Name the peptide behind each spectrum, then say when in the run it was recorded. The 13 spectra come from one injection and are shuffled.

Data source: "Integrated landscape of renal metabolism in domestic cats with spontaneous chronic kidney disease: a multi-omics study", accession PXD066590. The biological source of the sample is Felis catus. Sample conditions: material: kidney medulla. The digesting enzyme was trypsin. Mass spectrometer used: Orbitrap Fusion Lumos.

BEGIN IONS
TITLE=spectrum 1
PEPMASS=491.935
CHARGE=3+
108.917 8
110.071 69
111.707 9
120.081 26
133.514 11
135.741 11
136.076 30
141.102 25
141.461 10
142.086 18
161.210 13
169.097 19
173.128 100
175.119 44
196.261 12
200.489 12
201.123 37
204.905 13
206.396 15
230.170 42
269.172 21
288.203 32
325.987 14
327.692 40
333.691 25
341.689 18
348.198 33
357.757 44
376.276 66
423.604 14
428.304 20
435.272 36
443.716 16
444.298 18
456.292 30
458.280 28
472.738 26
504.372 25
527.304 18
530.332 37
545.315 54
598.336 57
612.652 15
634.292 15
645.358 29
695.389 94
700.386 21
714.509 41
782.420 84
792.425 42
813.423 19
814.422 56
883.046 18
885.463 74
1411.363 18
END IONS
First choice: [+229.1629]-VESHFDLELR
How sure: 0.99
Identified fragments: immonium H = 110.071 | immonium F = 120.081 | y1 = 175.119 | whole tag = 230.170 | y2 = 288.203 | b4 2+ = 341.689 | b2 = 458.280 | b6 2+ = 472.738 | b3-H2O = 527.304 | y4 = 530.332 | b3 = 545.315 | y5 = 645.358 | y6 = 792.425
Recorded at 69.5 min

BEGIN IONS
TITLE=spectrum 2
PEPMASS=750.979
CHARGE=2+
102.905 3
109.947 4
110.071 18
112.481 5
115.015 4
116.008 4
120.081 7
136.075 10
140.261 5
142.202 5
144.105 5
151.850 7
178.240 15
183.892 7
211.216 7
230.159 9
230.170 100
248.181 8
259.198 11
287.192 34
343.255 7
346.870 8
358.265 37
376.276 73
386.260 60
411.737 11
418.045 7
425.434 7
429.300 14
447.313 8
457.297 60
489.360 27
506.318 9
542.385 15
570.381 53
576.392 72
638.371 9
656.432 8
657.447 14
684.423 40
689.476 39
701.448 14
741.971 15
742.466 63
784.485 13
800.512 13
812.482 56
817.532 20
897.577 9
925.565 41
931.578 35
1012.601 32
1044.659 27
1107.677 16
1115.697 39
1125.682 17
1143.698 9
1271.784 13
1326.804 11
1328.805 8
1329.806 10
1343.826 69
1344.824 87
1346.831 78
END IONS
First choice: [+229.1629]-GVALNQLSLK[+229.1629]
How sure: 0.99
Identified fragments: whole tag = 230.170 | a1 = 259.198 | b1 = 287.192 | a2 = 358.265 | y1 = 376.276 | b2 = 386.260 | a3 = 429.300 | b3 = 457.297 | y2 = 489.360 | a4 = 542.385 | b4 = 570.381 | y3 = 576.392 | a5 = 656.432 | b5 = 684.423 | y4 = 689.476 | precursor-H2O 2+ = 741.971 | precursor-NH3 2+ = 742.466 | a6 = 784.485 | y5-NH3 = 800.512 | b6 = 812.482 | y5 = 817.532 | a7 = 897.577 | b7 = 925.565 | y6 = 931.578 | b8 = 1012.601 | y7 = 1044.659 | b9-H2O = 1107.677 | y8 = 1115.697 | b9 = 1125.682
Recorded at 107.3 min

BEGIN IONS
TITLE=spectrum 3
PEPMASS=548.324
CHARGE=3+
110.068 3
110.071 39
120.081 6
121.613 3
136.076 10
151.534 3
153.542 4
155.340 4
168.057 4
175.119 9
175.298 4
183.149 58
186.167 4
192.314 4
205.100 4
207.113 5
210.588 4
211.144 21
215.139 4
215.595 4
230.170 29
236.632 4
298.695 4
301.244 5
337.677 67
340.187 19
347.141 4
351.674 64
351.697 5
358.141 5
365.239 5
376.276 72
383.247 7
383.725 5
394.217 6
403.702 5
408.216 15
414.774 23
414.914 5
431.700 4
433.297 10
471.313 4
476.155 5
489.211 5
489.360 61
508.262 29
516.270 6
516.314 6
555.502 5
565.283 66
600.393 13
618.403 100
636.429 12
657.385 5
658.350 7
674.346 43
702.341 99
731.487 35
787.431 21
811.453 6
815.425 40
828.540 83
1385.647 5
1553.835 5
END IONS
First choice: [+229.1629]-YDGHLPIEIK[+229.1629]
How sure: 0.99
Identified fragments: immonium H = 110.071 | immonium Y = 136.076 | int. LP-CO = 183.149 | int. LP = 211.144 | whole tag = 230.170 | int. PIE = 340.187 | b4 2+ = 351.674 | a1 = 365.239 | y1 = 376.276 | b5 2+ = 408.216 | y5 2+ = 414.774 | y6 2+ = 471.313 | y2 = 489.360 | b2 = 508.262 | b3 = 565.283 | y3-H2O = 600.393 | y3 = 618.403 | a4 = 674.346 | b4 = 702.341 | y4 = 731.487 | a5 = 787.431 | b5 = 815.425 | y5 = 828.540
Recorded at 93.8 min

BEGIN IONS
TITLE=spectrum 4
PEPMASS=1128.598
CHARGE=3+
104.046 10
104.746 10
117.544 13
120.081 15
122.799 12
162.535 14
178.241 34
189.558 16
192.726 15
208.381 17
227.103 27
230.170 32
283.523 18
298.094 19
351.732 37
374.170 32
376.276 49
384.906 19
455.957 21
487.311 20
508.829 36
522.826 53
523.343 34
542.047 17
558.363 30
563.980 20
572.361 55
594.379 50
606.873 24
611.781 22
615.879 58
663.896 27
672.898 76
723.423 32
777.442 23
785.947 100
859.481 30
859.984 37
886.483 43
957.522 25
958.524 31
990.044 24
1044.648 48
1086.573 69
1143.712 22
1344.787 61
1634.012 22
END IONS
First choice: [+229.1629]-K[+229.1629]DITGAVSNPEFFNYGVEAYEAFK[+229.1629]
How sure: 0.99
Identified fragments: immonium F = 120.081 | int. PE = 227.103 | whole tag = 230.170 | b2 2+ = 351.732 | int. PEF = 374.170 | y1 = 376.276 | b5 2+ = 487.311 | b6 2+ = 522.826 | y2 = 523.343 | b7 2+ = 572.361 | y3 = 594.379 | b8-H2O 2+ = 606.873 | b8 2+ = 615.879 | b9-H2O 2+ = 663.896 | b9 2+ = 672.898 | y4 = 723.423 | b11-NH3 2+ = 777.442 | b11 2+ = 785.947 | b12 2+ = 859.481 | b12 2+ 13C = 859.984 | y5 = 886.483 | y6 = 957.522 | b14 2+ = 990.044 | b6 = 1044.648 | y7 = 1086.573 | b7 = 1143.712 | b9 = 1344.787
Recorded at 148.4 min

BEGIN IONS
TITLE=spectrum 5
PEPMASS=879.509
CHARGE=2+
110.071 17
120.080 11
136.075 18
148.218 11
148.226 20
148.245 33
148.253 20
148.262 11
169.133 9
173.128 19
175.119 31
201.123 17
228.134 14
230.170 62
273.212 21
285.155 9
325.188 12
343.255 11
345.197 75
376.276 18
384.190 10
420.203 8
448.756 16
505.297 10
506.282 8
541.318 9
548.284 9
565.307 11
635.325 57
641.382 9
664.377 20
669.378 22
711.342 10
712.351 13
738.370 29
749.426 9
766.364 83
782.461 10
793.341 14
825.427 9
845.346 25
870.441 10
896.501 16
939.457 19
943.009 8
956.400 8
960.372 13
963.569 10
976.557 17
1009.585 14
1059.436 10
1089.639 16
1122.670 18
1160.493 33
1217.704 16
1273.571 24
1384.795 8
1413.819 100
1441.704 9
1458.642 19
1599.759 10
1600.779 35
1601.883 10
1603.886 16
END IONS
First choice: [+229.1629]-DPVQLNLLYVQAR
How sure: 0.99
Identified fragments: immonium Y = 136.075 | y1 = 175.119 | whole tag = 230.170 | int. PVQ = 325.188 | b1 = 345.197 | b3 = 541.318 | a4 = 641.382 | b4 = 669.378 | y6 = 749.426 | b5 = 782.461 | b6 = 896.501 | y8 = 976.557 | b7 = 1009.585 | y9 = 1089.639 | b8 = 1122.670 | y10 = 1217.704 | b10 = 1384.795 | y12 = 1413.819
Recorded at 133.0 min

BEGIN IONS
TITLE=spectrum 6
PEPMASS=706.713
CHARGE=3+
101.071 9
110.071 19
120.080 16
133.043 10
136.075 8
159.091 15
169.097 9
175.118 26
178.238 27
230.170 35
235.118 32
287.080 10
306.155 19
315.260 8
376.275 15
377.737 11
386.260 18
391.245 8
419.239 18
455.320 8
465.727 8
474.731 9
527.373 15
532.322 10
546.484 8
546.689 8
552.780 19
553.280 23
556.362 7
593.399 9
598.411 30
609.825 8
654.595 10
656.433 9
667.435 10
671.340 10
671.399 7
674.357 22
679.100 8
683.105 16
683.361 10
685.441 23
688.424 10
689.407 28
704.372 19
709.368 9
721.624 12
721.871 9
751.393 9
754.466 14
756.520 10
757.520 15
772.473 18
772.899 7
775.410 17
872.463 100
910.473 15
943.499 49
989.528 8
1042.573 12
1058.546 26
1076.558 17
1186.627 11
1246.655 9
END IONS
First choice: [+229.1629]-ALLASSC[+57.0215]GSVAPASIMTPR
How sure: 0.99
Identified fragments: immonium C(cam) = 133.043 | y1 = 175.118 | whole tag = 230.170 | b3 = 527.373 | b4 = 598.411 | b5-H2O = 667.435 | b5 = 685.441 | y6 = 704.372 | b6-H2O = 754.466 | b6 = 772.473 | y7 = 775.410 | y8 = 872.463 | y9 = 943.499 | b8 = 989.528 | y10 = 1042.573 | b9-H2O = 1058.546 | b9 = 1076.558 | y12 = 1186.627 | b11 = 1246.655
Recorded at 118.9 min

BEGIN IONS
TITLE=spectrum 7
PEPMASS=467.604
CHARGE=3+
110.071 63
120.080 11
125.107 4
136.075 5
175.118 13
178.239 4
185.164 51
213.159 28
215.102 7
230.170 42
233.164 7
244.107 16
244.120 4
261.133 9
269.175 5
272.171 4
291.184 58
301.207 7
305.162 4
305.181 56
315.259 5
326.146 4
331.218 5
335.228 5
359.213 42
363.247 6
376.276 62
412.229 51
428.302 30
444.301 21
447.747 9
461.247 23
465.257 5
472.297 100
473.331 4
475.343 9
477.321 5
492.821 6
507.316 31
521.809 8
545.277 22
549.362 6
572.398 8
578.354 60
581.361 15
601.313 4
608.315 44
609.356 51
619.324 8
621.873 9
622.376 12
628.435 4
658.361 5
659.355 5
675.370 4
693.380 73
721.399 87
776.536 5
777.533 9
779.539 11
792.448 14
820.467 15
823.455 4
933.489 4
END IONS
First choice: [+229.1629]-EIHVDAMK[+229.1629]
How sure: 0.99
Identified fragments: immonium H = 110.071 | int. VD = 215.102 | whole tag = 230.170 | b3 2+ = 305.181 | a1 = 331.218 | b1 = 359.213 | y1 = 376.276 | b5 2+ = 412.229 | a2 = 444.301 | b6 2+ = 447.747 | y6 2+ = 465.257 | b2 = 472.297 | y2 = 507.316 | y3 = 578.354 | a3 = 581.361 | b3 = 609.356 | y4-H2O = 675.370 | y4 = 693.380 | y5 = 792.448 | b5 = 823.455
Recorded at 35.5 min

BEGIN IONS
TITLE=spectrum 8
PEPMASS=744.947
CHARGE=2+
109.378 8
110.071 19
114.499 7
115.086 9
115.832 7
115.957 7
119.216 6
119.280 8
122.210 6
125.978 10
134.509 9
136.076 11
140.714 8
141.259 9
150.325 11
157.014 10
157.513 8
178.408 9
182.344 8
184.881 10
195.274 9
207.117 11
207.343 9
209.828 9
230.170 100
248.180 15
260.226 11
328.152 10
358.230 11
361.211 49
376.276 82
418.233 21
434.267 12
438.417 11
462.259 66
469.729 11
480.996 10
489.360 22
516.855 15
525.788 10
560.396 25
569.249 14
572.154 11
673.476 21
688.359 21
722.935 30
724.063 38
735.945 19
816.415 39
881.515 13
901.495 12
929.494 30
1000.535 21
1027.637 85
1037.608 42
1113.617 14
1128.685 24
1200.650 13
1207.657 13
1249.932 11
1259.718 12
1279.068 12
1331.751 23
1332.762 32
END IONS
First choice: [+229.1629]-MTPEQLAIK[+229.1629]
How sure: 0.99
Identified fragments: whole tag = 230.170 | int. TPE = 328.152 | b1 = 361.211 | y1 = 376.276 | a2 = 434.267 | b2 = 462.259 | y2 = 489.360 | y3 = 560.396 | y4 = 673.476 | b4 = 688.359 | precursor-H2O 2+ = 735.945 | b5 = 816.415 | b6 = 929.494 | b7 = 1000.535 | y7 = 1027.637 | b8 = 1113.617 | y8 = 1128.685
Recorded at 89.6 min

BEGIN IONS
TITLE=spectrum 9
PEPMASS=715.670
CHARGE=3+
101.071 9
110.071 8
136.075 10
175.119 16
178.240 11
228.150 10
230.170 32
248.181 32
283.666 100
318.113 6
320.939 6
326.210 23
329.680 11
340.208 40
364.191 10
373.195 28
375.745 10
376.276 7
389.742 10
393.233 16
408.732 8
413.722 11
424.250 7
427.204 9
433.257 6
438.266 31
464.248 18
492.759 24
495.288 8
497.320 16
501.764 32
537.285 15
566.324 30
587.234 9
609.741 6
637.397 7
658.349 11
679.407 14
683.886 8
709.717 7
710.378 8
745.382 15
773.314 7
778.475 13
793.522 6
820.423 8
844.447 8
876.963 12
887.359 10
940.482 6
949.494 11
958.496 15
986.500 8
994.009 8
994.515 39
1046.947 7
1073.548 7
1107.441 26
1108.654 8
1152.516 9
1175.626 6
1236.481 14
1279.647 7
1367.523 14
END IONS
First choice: [+229.1629]-AHQLVMEGYNWC[+57.0215]HDR
How sure: 0.99
Identified fragments: immonium Q = 101.071 | immonium H = 110.071 | immonium Y = 136.075 | y1 = 175.119 | whole tag = 230.170 | b3 2+ = 283.666 | int. MEG = 318.113 | b4 2+ = 340.208 | b5 2+ = 389.742 | y3 = 427.204 | b2 = 438.266 | b3 = 566.324 | y4 = 587.234 | y9-H2O 2+ = 609.741 | b4 = 679.407 | y5 = 773.314 | b5 = 778.475 | y6 = 887.359 | y8 = 1107.441 | y9 = 1236.481 | y10 = 1367.523
Recorded at 41.6 min

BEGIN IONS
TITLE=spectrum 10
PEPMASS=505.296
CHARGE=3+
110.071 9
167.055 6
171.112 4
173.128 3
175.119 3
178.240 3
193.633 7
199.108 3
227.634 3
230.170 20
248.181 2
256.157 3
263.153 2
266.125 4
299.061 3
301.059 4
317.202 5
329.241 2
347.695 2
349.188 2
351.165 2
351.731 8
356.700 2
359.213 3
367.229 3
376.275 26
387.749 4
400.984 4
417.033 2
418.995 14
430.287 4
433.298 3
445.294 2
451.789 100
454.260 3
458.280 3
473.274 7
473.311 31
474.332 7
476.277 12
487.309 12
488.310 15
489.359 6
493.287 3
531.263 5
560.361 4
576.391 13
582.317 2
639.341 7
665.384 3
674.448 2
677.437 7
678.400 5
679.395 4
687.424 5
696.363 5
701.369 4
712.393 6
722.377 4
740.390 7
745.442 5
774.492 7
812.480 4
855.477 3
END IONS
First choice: [+229.1629]-HSAGGTPTSIK[+229.1629]
How sure: 0.99
Identified fragments: immonium H = 110.071 | b2 2+ = 227.634 | whole tag = 230.170 | b3 2+ = 263.153 | b1 = 367.229 | y1 = 376.275 | y5 2+ = 387.749 | b2 = 454.260 | y2 = 489.359 | y3 = 576.391 | b4 = 582.317 | b5 = 639.341 | y4 = 677.437 | a6 = 712.393 | b6-H2O = 722.377 | b6 = 740.390 | y5 = 774.492
Recorded at 20.2 min

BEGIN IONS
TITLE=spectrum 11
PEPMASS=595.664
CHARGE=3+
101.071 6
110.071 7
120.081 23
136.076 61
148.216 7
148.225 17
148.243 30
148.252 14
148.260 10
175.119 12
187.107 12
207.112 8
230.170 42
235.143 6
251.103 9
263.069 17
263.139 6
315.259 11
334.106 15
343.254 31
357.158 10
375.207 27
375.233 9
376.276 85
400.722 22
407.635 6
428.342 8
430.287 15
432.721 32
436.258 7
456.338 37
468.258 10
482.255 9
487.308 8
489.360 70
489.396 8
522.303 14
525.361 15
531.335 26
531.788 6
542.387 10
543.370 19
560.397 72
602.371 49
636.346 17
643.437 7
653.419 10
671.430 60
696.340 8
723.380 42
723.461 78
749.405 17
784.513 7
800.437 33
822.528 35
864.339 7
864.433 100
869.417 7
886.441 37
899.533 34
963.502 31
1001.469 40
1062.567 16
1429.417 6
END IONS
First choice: [+229.1629]-IISQLDYSNFSIR
How sure: 0.99
Identified fragments: immonium Q = 101.071 | immonium F = 120.081 | immonium Y = 136.076 | y1 = 175.119 | whole tag = 230.170 | a1 = 315.259 | b1 = 343.254 | y3 = 375.233 | a2 = 428.342 | b2 = 456.338 | y4 = 522.303 | b3-H2O = 525.361 | b3 = 543.370 | y5 = 636.346 | a4 = 643.437 | b4-H2O = 653.419 | b4 = 671.430 | y6 = 723.380 | b5 = 784.513 | y7-NH3 = 869.417 | y7 = 886.441 | b6 = 899.533 | y8 = 1001.469
Recorded at 137.6 min

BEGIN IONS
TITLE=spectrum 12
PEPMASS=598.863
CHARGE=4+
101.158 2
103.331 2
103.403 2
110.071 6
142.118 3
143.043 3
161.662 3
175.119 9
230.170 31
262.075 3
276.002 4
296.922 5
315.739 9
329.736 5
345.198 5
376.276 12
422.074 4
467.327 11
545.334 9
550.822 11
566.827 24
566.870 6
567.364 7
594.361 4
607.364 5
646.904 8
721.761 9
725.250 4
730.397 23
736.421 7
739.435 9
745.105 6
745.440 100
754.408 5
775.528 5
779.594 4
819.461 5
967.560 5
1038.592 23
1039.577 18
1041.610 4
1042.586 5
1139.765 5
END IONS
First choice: [+229.1629]-AK[+229.1629]PSEELMDISK[+229.1629]K[+229.1629]
How sure: 0.99
Identified fragments: whole tag = 230.170 | b2 2+ = 329.736 | y1 = 376.276 | y4 2+ = 467.327 | b6 2+ = 550.822 | precursor-H2O 4+ = 594.361 | b7 2+ = 607.364 | y7 2+ = 646.904 | b9 2+ = 730.397 | y10 2+ = 819.461
Recorded at 63.0 min

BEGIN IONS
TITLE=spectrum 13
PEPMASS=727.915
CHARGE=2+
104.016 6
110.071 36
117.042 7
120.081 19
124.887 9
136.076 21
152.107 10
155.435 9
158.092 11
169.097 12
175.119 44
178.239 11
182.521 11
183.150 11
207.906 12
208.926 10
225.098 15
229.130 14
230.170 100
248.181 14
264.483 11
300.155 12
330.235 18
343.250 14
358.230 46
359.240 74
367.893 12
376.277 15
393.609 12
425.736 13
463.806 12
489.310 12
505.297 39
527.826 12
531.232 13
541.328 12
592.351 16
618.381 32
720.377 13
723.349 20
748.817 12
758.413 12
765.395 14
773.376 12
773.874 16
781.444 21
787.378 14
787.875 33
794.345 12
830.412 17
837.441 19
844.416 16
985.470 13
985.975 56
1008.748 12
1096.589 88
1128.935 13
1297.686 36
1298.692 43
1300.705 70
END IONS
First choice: [+229.1629]-QFIYSLDLAR
How sure: 0.99
Identified fragments: immonium F = 120.081 | immonium Y = 136.076 | y1-NH3 = 158.092 | y1 = 175.119 | y2-NH3 = 229.130 | whole tag = 230.170 | int. DLA = 300.155 | a1 = 330.235 | b1 = 358.230 | y3 = 359.240 | b2 = 505.297 | b3 = 618.381 | b4 = 781.444 | y7 = 837.441 | b7 = 1096.589
Recorded at 129.1 min